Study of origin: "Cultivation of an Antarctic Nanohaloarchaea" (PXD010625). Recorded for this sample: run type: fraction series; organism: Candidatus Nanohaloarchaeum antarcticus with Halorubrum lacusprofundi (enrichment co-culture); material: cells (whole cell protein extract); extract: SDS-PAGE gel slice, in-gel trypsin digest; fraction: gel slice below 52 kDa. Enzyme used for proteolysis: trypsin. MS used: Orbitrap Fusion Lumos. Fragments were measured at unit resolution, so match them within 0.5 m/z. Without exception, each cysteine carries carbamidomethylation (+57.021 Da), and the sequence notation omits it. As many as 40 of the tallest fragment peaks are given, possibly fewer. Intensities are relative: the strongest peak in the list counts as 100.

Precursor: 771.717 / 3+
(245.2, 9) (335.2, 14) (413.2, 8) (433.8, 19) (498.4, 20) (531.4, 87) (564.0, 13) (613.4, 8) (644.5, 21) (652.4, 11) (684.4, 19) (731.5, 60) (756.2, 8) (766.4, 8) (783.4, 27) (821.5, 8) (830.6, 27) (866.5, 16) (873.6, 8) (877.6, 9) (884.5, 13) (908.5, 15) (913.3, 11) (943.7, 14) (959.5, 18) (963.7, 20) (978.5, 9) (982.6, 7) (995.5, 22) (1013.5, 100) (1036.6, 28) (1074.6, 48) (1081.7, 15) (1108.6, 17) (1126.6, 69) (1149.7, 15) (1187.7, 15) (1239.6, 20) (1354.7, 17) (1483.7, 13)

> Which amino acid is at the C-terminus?
Lysine, K.

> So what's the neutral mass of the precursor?
The neutral mass is 2312.129 Da, from (m/z − 1.00728) × 3.

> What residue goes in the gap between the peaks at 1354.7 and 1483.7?
The gap is 129.0, which matches glutamate (E), residue mass 129.0.

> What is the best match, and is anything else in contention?
MPDPENVTEIIDEVSIPVMGK
Conf.: almost certain
Close rivals: nothing close

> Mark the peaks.
y3	335.2
y5	531.4
y6	644.5
y7	731.5
y8	830.6
y9	959.5
y10	1074.6
y11	1187.7
b6	684.4
b7	783.4
b8	884.5
b9	1013.5
b10	1126.6
b10++	564.0
b11	1239.6
b12	1354.7
b13	1483.7
b8-H2O	866.5
b9-H2O	995.5
b10-H2O	1108.6
a4	413.2
b7-NH3 or y14++	766.4